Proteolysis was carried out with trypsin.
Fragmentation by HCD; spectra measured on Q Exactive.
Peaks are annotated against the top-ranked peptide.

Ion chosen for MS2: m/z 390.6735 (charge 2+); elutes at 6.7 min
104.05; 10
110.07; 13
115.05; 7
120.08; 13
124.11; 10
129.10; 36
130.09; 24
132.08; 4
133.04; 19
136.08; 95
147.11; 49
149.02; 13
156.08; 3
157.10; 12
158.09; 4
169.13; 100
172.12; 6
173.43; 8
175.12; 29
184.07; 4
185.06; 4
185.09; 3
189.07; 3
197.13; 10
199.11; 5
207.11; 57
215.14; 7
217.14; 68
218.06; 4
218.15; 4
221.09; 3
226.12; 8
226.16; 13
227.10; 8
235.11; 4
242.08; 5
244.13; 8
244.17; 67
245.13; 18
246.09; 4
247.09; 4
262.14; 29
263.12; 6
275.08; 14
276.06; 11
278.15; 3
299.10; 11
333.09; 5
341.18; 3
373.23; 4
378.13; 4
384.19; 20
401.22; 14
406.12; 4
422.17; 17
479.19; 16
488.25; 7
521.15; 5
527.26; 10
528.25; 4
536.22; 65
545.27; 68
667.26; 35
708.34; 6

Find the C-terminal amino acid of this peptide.
Residue: lysine (K).

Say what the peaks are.
147.11	y1 +K
262.14	y2 +D
422.17	y3 +C(cam)
479.19	y4 +G
536.22	y5 +G
667.26	y6 +M
245.13	b2 +IM
129.10	y1-H2O
130.09	y1-NH3
244.13	y2-H2O
217.14	a2
246.09	internal-MGG
275.08	internal-GGC(cam)
333.09	internal-GC(cam)D
406.12	internal-MGGC(cam)
104.05	immonium M
133.04	immonium C(cam)

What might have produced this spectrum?
#1 IMGGC(cam)DK [confident]